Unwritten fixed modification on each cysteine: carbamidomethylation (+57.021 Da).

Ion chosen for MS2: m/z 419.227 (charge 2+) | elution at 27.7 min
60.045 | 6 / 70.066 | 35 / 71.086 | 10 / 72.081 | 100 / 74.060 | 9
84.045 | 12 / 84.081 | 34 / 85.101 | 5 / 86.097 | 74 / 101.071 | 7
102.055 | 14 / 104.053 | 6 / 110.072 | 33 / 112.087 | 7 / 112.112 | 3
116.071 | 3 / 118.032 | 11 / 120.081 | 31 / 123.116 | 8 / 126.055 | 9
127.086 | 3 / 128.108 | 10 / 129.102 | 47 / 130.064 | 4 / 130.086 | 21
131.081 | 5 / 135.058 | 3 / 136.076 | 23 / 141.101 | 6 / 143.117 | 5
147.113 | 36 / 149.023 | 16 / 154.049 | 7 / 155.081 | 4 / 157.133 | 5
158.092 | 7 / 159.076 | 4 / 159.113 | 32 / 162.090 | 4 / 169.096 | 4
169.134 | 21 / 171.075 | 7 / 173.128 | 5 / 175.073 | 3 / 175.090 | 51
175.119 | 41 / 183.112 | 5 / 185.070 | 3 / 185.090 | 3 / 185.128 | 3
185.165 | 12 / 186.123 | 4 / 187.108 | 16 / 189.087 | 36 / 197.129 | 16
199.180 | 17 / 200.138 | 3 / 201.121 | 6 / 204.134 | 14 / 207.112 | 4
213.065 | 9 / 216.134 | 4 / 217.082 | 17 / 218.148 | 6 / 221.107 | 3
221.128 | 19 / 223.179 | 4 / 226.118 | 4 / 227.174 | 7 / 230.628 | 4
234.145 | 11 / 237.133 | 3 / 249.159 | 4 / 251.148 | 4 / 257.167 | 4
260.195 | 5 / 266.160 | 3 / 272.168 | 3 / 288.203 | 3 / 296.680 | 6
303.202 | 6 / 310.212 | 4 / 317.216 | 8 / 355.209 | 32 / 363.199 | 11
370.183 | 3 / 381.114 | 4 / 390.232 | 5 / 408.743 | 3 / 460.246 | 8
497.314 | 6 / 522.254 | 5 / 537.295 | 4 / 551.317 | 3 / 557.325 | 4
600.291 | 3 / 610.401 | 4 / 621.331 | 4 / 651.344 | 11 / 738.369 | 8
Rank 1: VSGGFSGVK
Confidence in the match: 98%
Modified residues: none | Calculated mass: 836.4392 Da | Share of listed intensity explained: 31% | Cleavages seen: 6 of 8 | Protein match: Mannosyl-oligosaccharide 1,2-alpha-mannosidase IB (Man1a2, P39098) | Order not shown by the fragments: G7-V8
Ion assignments: 147.113 is y1 | 303.202 is y3 | 390.232 is y4 | 537.295 is y5 | 651.344 is y7 | 738.369 is y8 | 187.108 is b2 | 129.102 is y1-H2O | 130.086 is y1-NH3 | 169.096 is b2-H2O | 226.118 is b3-H2O | 159.113 is a2 | 216.134 is a3 | 60.045 is immonium S | 72.081 is immonium V | 84.081 is immonium K-NH3 | 120.081 is immonium F

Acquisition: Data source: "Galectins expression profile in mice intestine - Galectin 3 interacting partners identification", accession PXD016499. Sample from Mus musculus. Sample details: strain: C57BL/6; material: jejunum enterocytes. The protease used was trypsin. Fragmentation type: HCD.